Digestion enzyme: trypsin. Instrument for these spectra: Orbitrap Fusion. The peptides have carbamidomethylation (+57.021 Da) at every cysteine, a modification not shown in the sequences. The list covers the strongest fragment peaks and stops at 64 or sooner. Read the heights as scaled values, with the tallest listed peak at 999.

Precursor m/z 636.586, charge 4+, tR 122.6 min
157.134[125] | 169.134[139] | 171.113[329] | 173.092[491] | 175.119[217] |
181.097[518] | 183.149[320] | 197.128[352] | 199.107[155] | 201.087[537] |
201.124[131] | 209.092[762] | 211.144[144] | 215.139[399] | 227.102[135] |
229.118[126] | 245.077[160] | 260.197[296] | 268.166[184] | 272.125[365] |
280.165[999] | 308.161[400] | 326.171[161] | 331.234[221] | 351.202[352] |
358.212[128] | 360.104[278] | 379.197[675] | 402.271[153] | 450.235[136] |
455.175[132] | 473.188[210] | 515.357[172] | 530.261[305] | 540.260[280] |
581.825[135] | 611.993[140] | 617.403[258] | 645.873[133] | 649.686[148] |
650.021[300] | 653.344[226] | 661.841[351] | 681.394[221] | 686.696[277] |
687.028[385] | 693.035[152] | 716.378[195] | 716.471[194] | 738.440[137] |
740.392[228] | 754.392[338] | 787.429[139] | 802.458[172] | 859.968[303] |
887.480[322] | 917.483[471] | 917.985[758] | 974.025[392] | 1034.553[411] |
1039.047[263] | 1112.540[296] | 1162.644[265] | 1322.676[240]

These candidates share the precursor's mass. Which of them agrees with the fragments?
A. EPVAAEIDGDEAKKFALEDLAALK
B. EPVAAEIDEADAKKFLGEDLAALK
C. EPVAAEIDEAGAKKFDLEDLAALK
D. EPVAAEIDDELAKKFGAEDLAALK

Option D, EPVAAEIDDELAKKFGAEDLAALK. In terms of matched b and y ions, the counts are 12 for A, 12 for B, 12 for C and 19 for D.

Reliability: 99%
Labelled peaks: b2-H2O (209.09); y17 2+ 13C (917.99); b4-H2O (379.20); y17 2+ (917.48); y10 (1034.55); b3-H2O (308.16); y18 2+ (974.03); internal AAE (272.13); y9 (887.48); y16 2+ (859.97); y18 3+ 13C (650.02); y2 (260.20); internal DDE (360.10); y11 (1162.64); y13 2+ (681.39); y3 (331.23); internal EIDD (473.19); y20 3+ (716.38); internal PVA (268.17); y15 2+ (802.46); y5 (515.36); b3 (326.17); a2 (199.11); y4 (402.27); y18 3+ (649.69); y17 3+ (611.99); b5-H2O (450.24); y11 2+ (581.83); b2 (227.10); y12 2+ (645.87)